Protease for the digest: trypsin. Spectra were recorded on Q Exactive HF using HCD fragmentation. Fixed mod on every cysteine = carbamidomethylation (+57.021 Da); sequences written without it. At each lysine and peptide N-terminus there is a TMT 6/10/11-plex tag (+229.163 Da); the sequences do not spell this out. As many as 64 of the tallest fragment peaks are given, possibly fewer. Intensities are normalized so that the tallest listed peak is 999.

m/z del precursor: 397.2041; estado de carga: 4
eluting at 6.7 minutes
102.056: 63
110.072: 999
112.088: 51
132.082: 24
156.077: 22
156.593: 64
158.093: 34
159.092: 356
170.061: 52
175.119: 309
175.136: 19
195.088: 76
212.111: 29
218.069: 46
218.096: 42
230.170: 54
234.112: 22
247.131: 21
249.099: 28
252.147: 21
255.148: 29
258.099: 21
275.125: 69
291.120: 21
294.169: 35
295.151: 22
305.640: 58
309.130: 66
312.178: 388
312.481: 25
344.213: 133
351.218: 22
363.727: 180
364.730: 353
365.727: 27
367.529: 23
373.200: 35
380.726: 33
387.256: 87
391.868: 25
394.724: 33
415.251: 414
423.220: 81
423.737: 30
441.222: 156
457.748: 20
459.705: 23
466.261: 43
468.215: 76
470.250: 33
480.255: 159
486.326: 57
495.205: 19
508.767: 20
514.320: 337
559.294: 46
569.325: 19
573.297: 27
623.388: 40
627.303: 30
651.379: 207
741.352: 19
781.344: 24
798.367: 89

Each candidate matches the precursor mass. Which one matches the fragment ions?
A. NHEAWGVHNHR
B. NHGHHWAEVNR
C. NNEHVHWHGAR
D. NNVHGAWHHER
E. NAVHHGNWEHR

Answer: E

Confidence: confident, 99%
Fragment annotation: H immonium = 110.072 | b2 = 415.251 | y2 = 312.178 | W immonium = 159.092 | b3 = 514.320 | y1 = 175.119 | b4 = 651.379 | b7++ = 480.255 | y3 = 441.222 | b1 = 344.213 | y6 = 798.367 | a2 = 387.256 | int. HG = 195.088 | y7++ = 468.215 | int. HH = 275.125 | int. HGN = 309.130 | y2++ = 156.593 | E immonium = 102.056 | y4-NH3++ = 305.640 | a3 = 486.326 | whole tag = 230.170 | R-NH3 immonium = 112.088 | a4 = 623.388 | y2-H2O = 294.169 | y1-NH3 = 158.093 | b5++ = 394.724 | y4 = 627.303 | y3-H2O++ = 212.111 | b8++ = 573.297 | y7+++ = 312.481 | y6-NH3 = 781.344 | y7-NH3++ = 459.705 | y2-NH3 = 295.151 | int. HH-CO = 247.131 | y5 = 741.352